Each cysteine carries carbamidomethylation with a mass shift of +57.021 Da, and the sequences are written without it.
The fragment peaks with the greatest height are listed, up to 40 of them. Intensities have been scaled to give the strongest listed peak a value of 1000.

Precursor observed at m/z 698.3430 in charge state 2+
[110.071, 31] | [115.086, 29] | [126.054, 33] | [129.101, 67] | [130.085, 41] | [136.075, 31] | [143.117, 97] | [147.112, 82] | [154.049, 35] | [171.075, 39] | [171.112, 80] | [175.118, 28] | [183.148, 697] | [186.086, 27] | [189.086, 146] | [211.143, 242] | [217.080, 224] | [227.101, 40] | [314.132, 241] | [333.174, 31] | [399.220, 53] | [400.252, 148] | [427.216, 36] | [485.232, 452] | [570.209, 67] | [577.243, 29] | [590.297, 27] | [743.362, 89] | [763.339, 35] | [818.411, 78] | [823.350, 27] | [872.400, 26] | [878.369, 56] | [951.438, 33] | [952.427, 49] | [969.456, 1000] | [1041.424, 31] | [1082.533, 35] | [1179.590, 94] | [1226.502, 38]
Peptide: SEPIPENNDGPVK, 0.99
Mods: none; Formula: C59H94N16O23; Mass error: +2.6 ppm; Matched intensity: 84%; Bonds covered: 7 of 12; Measured neutral mass: 1394.671 Da
Peak identities: 969.456 (y9), 183.148 (PI-28 internal), 485.232 (y9^2), 211.143 (PI internal), 314.132 (b3), 217.080 (b2), 400.252 (y4), 189.086 (a2), 1179.590 (y11), 743.362 (y7), 147.112 (y1), 129.101 (y1-18), 570.209 (PENND internal), 399.220 (a4), 952.427 (y9-17), 130.085 (y1-17), 227.101 (EP internal), 427.216 (b4), 1082.533 (y10), 951.438 (y9-18), 590.297 (y11^2), 872.400 (y8)

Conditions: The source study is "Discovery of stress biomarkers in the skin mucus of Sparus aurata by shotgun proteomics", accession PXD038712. The sample analysed here came from Sparus aurata. The sample: material: skin mucus; treatment: hypoxia. Cleavage enzyme: trypsin. Run on Q Exactive.